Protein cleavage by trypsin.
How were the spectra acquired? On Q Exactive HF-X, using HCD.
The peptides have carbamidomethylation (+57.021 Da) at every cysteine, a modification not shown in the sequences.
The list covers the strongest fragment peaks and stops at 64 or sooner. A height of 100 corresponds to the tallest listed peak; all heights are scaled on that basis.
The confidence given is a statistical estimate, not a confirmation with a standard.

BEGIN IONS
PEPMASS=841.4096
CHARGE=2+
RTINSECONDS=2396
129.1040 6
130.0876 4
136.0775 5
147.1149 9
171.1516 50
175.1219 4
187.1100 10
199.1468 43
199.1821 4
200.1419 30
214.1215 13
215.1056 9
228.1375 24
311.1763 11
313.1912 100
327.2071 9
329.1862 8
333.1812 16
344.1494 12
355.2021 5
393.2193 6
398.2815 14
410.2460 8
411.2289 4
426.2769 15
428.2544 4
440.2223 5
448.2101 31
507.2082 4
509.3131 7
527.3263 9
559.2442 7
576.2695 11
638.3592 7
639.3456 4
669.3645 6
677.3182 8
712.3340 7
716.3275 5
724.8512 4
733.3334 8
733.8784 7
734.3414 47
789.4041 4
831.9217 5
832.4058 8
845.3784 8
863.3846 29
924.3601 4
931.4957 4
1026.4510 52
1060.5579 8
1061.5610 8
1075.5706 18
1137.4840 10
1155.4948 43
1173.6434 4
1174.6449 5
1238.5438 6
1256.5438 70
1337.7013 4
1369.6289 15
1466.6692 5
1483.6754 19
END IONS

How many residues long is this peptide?
Residue count: 15.

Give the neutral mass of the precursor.
Neutral mass: 1680.805 Da; formula: (m/z − 1.00728) × 2.

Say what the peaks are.
129.10: y1-H2O | 130.09: y1-NH3 | 136.08: imm Y | 147.11: y1 | 171.15: a2 | 199.15: b2 | 200.14: int(NL-CO) | 214.12: int(VN) | 228.14: int(NL) | 311.18: int(NLT-H2O) | 313.19: b3 | 327.21: int(VNL) | 329.19: int(NLT) | 333.18: y3 | 398.28: a4 | 426.28: b4 | 428.25: int(VNLT) | 448.21: y4 | 509.31: b5-H2O | 527.33: b5 | 559.24: y5-NH3 | 576.27: y5 | 638.36: b6-H2O | 639.35: b6-NH3 | 677.32: y6 | 716.33: y7-H2O | 733.33: y13-H2O²⁺ | 734.34: y7 | 832.41: prec-H2O²⁺ | 845.38: y8-H2O | 863.38: y8 | 1026.45: y9 | 1137.48: y10-H2O | 1155.49: y10 | 1238.54: y11-H2O | 1256.54: y11 | 1369.63: y12 | 1483.68: y13

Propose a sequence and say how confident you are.
VVNLTEYEGTQN[Deamidated]GEK (99%)

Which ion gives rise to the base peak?
m/z 313.1912 = b3; the first 3 residues (VVN), charge 1+.

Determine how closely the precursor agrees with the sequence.
The mass error is +12.1 ppm, as the calculated m/z is 841.3994.